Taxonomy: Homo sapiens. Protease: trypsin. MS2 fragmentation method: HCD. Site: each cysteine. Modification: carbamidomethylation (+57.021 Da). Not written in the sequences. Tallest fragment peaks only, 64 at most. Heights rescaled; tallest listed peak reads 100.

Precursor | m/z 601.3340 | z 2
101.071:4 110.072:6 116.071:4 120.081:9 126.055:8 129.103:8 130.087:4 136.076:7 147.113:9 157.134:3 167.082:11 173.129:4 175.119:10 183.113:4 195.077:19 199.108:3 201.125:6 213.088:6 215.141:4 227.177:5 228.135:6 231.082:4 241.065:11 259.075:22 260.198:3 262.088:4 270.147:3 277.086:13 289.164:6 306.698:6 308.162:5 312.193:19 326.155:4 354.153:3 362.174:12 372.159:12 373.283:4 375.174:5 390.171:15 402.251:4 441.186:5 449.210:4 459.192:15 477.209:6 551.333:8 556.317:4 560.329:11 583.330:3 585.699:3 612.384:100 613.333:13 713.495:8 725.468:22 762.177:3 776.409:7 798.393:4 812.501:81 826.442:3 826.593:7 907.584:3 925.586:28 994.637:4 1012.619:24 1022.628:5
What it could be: {"[+42.0106]-M[+15.9949]SLSLPLINR": "very strong, 99%"}
Precursor mass error: -0.2 ppm; Intensity explained: 62%; Bond coverage: 8 of 9
Fragment annotation: y5 = 612.384, y7 = 812.501, y8 = 925.586, y9 = 1012.619, b2-H2O = 259.075, y6 = 725.468, b4-H2O = 459.192, b3 = 390.171, b2 = 277.086, a3 = 362.174, b3-H2O = 372.159, y1 = 175.119, y5++ = 306.698, internal-IN = 228.135, internal-SL = 201.125, b2-CH4SO = 213.088, y2 = 289.164, b4 = 477.209, internal-LI = 227.177, y3 = 402.251, a4 = 449.210, internal-SL-CO = 173.129, internal-SL-H2O = 183.113, y8-H2O = 907.584